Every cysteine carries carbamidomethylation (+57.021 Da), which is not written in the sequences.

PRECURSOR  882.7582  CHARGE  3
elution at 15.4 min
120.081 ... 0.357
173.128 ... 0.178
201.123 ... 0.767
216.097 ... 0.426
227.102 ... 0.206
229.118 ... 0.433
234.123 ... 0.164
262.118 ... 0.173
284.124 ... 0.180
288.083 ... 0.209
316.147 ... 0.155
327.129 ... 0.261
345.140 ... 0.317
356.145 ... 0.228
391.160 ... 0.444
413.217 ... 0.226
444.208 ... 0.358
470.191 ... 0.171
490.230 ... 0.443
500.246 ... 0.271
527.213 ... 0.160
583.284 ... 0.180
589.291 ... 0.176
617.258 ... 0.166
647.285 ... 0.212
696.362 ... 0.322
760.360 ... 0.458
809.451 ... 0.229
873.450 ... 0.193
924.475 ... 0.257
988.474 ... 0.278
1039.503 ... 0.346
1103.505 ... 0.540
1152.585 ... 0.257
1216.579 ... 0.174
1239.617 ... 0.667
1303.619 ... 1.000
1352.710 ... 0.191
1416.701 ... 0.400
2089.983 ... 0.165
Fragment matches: 413.22 [y3 +HEK], 500.25 [y4 +S], 647.29 [y5 +M(ox)], 760.36 [y6 +L], 873.45 [y7 +I], 988.47 [y8 +D], 1103.51 [y9 +D], 1216.58 [y10 +L], 1303.62 [y11 +S], 1416.70 [y12 +L], 2089.98 [y18], 229.12 [b2 +VE], 316.15 [b3 +S], 444.21 [b5 +GA], 583.28 [y5-CH4SO], 696.36 [y6-CH4SO], 809.45 [y7-CH4SO], 924.48 [y8-CH4SO], 1039.50 [y9-CH4SO], 1152.59 [y10-CH4SO], 1239.62 [y11-CH4SO], 1352.71 [y12-CH4SO], 201.12 [a2], 216.10 [SGA internal], 227.10 [PE internal], 234.12 [NF-CO internal], 262.12 [NF internal], 284.12 [GPE internal], 345.14 [ESGA internal], 356.15 [PEE internal], 391.16 [ENF internal], 470.19 [PEEN internal], 617.26 [PEENF internal], 120.08 [imm F]
Matches: {"VESGALGPEENFLSLDDILM(ox)SHEK": "confident, 99%"}
Modifications: oxidation on M20
Formula: C114H180N28O42S
Calculated monoisotopic mass: 2645.2531 Da
Mass error: -0.1 ppm
Matched intensity: 88%
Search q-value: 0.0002
Observed mass: 2645.253 Da

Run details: The peptides come from proteins digested with trypsin. Instrument used: Orbitrap Fusion Lumos.